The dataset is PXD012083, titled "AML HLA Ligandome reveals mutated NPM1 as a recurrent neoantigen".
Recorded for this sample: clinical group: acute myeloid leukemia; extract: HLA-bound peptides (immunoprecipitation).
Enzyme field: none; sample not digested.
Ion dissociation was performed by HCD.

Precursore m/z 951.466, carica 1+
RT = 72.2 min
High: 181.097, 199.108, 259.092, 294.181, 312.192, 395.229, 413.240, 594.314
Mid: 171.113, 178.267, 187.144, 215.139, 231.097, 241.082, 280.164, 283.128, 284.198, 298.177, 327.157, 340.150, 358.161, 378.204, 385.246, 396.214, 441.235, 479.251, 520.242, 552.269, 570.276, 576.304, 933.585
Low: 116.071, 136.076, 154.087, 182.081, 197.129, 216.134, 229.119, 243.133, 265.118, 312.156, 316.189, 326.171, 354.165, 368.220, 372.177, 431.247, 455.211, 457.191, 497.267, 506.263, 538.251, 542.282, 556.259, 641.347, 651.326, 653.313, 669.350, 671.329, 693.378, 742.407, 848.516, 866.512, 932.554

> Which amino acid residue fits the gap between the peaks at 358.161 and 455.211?
The spacing of 97.050 matches proline (P), whose residue mass is 97.053.

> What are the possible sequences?
EEVPTLTY (near certain, 99%)

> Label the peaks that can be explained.
294.181 is int PTL-H2O | 594.314 is y5+ | 413.240 is int PTLT | 259.092 is b2+ | 312.192 is int PTL | 283.128 is y2+ | 576.304 is y5-H2O+ | 358.161 is b3+ | 231.097 is a2+ | 396.214 is y3+ | 298.177 is int VPT | 479.251 is y4-H2O+ | 378.204 is y3-H2O+ | 280.164 is int VPT-H2O | 316.189 is int TLT | 538.251 is b5-H2O+ | 326.171 is int EVP | 136.076 is imm Y | 693.378 is y6+ | 497.267 is y4+ | 556.259 is b5+ | 669.350 is b6+ | 651.326 is b6-H2O+ | 455.211 is b4+ | 641.347 is a6+ | 265.118 is y2-H2O+ | 182.081 is y1+

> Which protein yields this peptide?
Leucine-zipper-like transcriptional regulator 1 (LZTR1, Q8N653), residues 345 to 352.

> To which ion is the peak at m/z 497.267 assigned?
At m/z 497.267 the ion is y4+, which denotes the last 4 residues (TLTY), charge 1+.

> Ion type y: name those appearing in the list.
y1, y2, y3, y4, y5 and y6.

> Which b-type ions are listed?
b2, b3, b4, b5 and b6.